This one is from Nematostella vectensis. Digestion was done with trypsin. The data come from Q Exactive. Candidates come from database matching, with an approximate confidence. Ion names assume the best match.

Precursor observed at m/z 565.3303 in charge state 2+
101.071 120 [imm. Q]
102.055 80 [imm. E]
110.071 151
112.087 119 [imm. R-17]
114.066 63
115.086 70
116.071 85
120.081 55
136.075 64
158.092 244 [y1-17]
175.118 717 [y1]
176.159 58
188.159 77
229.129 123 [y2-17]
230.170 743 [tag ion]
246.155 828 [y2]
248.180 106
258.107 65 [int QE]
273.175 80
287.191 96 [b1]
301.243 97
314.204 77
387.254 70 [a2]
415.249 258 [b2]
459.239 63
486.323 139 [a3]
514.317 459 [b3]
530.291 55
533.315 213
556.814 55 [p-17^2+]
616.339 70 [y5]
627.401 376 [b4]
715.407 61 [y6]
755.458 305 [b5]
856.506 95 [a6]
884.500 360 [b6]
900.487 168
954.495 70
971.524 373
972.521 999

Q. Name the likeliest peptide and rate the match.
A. (+229.16)-GQVLQEAR
ID confidence: confident
Competing matches: none in contention

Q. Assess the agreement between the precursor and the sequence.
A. The calculated m/z equals 565.3300; accordingly, the error equals +0.6 ppm.